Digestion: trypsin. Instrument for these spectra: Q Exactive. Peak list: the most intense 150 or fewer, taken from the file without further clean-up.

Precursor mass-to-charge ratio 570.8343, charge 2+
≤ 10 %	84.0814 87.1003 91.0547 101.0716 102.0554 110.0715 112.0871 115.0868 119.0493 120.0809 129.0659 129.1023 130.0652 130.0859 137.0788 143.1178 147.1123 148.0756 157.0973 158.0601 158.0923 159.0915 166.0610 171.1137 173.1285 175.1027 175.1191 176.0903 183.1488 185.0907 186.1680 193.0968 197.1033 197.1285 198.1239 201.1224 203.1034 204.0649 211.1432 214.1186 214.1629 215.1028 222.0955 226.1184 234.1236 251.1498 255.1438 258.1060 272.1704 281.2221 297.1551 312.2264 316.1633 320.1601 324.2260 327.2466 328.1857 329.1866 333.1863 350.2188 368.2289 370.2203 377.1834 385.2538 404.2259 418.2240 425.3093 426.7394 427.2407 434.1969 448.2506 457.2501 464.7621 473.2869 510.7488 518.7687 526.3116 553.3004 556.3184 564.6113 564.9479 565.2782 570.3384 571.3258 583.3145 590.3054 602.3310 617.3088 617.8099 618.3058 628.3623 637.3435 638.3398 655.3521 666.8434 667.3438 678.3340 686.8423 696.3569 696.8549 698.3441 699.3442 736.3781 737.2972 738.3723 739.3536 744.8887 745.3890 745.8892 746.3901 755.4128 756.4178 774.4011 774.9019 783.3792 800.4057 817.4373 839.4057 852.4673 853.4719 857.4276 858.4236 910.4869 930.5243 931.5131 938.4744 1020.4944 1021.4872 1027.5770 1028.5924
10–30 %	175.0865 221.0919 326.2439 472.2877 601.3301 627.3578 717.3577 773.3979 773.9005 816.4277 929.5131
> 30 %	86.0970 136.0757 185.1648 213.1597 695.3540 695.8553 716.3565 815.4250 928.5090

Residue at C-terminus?
The residue is arginine (R).

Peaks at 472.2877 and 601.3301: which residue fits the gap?
Taking the difference yields 129.0424, in agreement with glutamate (E), residue mass 129.0426.

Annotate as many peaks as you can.
y1 = 175.1191, y3 = 385.2538, y4 = 472.2877, y5 = 601.3301, y6 = 716.3565, y7 = 815.4250, y8 = 928.5090, y8++ = 464.7621, y9 = 1027.5770, b2 = 213.1597, b3 = 326.2439, b4 = 425.3093, y1-NH3 = 158.0923, y3-NH3 = 368.2289, y5-H2O = 583.3145, y6-H2O = 698.3441, a2 = 185.1648, internal SP-CO = 157.0973, internal PI-CO = 183.1488, internal SP = 185.0907, internal PI = 211.1432, internal VD = 215.1028, internal VIV = 312.2264, internal IVD = 328.1857, L/I immonium = 86.0970, E immonium = 102.0554, R-NH3 immonium = 112.0871, L/I immonium M+1 = 87.1003, a2 M+1 = 186.1680, b2 M+1 = 214.1629, b3 M+1 = 327.2466, internal IVD M+1 = 329.1866, y4 M+1 = 473.2869, y5 M+1 = 602.3310, y6-H2O M+1 = 699.3442, y6 M+1 = 717.3577, y7 M+1 = 816.4277, y7 M+2 = 817.4373, y8 M+1 = 929.5131, y8 M+2 = 930.5243

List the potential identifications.
IVIVDESPIR (99%)
Apparently also in the isolation window: YGVGVGRPGFEWAGTR (3+, m/z 570.29): b2 = 221.0919, b3 = 320.1601, y3 = 333.1863, b4 = 377.1834, y4 = 404.2259, y5 = 590.3054, y9 = 1020.4944